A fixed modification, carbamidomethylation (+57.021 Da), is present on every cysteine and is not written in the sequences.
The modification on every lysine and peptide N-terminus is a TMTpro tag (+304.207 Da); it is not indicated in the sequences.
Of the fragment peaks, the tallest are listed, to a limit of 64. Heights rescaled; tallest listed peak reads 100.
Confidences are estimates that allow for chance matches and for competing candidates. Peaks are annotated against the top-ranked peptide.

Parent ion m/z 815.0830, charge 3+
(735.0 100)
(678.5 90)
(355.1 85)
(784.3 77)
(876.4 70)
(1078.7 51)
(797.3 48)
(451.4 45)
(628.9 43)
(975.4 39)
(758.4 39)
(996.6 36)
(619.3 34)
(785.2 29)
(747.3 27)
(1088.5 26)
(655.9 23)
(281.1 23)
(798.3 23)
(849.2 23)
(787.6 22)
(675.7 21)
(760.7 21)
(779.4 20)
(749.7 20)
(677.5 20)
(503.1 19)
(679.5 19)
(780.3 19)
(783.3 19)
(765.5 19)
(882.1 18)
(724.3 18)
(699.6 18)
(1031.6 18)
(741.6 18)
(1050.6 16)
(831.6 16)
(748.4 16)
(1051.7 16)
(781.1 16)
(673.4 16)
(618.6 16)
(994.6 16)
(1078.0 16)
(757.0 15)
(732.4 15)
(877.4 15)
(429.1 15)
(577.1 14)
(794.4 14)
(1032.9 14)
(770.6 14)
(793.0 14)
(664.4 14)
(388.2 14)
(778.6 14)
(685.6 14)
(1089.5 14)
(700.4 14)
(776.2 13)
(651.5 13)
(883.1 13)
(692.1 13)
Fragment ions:
y3	388.2
y6	747.3
y7	876.4
y8	975.4
y9	1088.5
b4	673.4
b6	831.6
b7	994.6
b9++	628.9
b10++	678.5
b11++	735.0
b12++	784.3
b13++	849.2
b17++	1078.0
y6 M+1	748.4
y7 M+1	877.4
y9 M+1	1089.5
Shortlist:
#1 IAALSAYDM[+15.9949]VLVEDDEVNR (high)
Explained intensity: 37%; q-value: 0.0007; Protein: Guanine nucleotide-binding protein G(t) subunit alpha-1 (GNAT1, P11488); Species: Homo sapiens; Neutral mass: 2442.227 Da; Cleavage: one end was not made by the enzyme

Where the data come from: The sample is from Homo sapiens. Conditions of this sample: material: retina (macular punch inferior to fovea); mixed in multiplex: post-mortem interval 12 h and 18 h, 7 donors; fraction: high pH fraction 23% acetonitrile. Protein cleavage by trypsin. Fragment spectra were generated by CID and measured on Orbitrap Eclipse. Fragment masses are of low resolution, good to about 0.5 m/z.